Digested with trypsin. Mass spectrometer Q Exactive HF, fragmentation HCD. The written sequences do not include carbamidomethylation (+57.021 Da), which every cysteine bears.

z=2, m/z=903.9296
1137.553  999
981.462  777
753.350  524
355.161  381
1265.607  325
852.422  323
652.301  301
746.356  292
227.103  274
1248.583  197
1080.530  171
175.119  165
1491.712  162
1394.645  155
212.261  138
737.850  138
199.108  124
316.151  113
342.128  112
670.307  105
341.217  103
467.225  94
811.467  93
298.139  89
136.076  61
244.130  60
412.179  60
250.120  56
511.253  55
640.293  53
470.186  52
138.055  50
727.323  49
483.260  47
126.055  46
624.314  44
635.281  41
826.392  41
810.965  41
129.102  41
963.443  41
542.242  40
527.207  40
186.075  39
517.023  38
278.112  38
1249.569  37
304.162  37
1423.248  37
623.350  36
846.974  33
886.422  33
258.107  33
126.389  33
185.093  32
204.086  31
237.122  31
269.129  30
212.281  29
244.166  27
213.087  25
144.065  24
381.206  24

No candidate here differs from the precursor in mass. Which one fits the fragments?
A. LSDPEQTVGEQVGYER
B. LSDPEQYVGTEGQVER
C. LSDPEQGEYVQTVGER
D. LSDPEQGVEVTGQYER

Choice D, LSDPEQGVEVTGQYER. Matched b and y fragment ions: 11 for A, 10 for B, 12 for C and 18 for D.

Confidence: almost certain, 99%
Ions assigned: imm(Y) (136.076), y1 (175.119), internal-DP-CO (185.093), internal-PE-CO (199.108), internal-DP (213.087), internal-PE (227.103), internal-EQ (258.107), b3-H2O (298.139), y2 (304.162), b3 (316.151), internal-DPE (342.128), internal-PEQ (355.161), internal-PEQG (412.179), y3 (467.225), internal-DPEQ (470.186), internal-PEQGV (511.253), b5 (542.242), y11-H2O 2+ (624.314), y5-NH3 (635.281), internal-PEQGVE (640.293), y5 (652.301), b6 (670.307), b7 (727.323), y13-NH3 2+ (737.850), y13 2+ (746.356), y6 (753.350), b8 (826.392), y7 (852.422), y8-H2O (963.443), y8 (981.462), y9 (1080.530), y10 (1137.553), y11-NH3 (1248.583), y11 (1265.607), y12 (1394.645), y13 (1491.712)